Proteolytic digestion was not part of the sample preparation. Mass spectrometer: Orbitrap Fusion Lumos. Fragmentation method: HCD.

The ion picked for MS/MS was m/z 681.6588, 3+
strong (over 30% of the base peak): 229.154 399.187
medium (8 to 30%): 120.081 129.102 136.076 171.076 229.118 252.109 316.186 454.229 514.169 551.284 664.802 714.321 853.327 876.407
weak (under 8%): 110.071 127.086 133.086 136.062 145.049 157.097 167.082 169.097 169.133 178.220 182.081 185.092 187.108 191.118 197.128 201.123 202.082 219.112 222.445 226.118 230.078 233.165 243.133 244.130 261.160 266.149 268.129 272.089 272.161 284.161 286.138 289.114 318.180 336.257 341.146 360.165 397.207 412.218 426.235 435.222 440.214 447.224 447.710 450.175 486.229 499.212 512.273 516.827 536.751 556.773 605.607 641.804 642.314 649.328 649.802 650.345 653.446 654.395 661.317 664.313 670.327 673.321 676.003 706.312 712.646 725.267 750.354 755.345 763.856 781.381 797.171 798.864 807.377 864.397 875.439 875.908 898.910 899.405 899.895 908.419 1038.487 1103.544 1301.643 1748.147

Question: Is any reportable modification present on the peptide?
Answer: Yes. Reportable: oxidation on M3.

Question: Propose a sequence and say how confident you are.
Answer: {"NHM[+15.9949]DPNQKGFLEVSNSPL": "99%"}

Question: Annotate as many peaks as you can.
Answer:
229.154  y2
714.321  b12²⁺
252.109  b2
120.081  imm F
514.169  b4
316.186  y3
853.327  b7
763.856  b13²⁺
649.802  b11²⁺
798.864  b14-NH3²⁺
899.405  b16-NH3²⁺
898.910  b16-H2O²⁺
755.345  b13-NH3²⁺
725.267  b6
447.224  int GFLE
807.377  b14²⁺
318.180  int GFL
110.071  imm H
412.218  y4-H2O
864.397  b15²⁺
450.175  b4-CH4SO
289.114  int SNS

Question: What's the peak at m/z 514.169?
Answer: m/z 514.169, ion b4, the first 4 residues (NHMD), charge 1+.

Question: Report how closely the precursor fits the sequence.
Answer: The computed m/z is 681.6582; the error is therefore +0.9 ppm.

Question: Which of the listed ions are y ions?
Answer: y2 and y3.